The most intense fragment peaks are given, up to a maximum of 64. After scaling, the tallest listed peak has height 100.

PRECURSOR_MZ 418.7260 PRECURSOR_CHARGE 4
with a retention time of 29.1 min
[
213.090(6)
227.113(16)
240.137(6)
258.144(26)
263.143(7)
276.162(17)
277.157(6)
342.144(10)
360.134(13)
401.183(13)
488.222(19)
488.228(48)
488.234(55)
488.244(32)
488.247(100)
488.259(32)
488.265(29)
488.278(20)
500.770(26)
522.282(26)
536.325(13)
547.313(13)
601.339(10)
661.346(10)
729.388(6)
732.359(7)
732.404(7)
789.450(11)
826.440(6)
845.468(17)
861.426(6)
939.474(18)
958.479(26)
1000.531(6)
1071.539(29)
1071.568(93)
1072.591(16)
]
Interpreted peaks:
276.162  y2
488.234  y4
601.339  y5
729.388  y7
547.313  b4
1000.531  b9
500.770  b9^2+
1071.568  b10
258.144  y2-H2O
Putative peptide: RKFDLPEGGAIPDEK
Probability: 0.90
Could also be: none close
Mods: none | Elemental formula: C74H118N20O24 | Intensity explained: 31% | Cleavages seen: 6 of 14 | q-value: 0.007 | Observed mass: 1670.875 Da

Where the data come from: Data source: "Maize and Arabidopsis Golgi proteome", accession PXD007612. Species listed for the study: Arabidopsis thaliana and Zea mays. Protease for the digest: trypsin. Which instrument? TripleTOF 5600.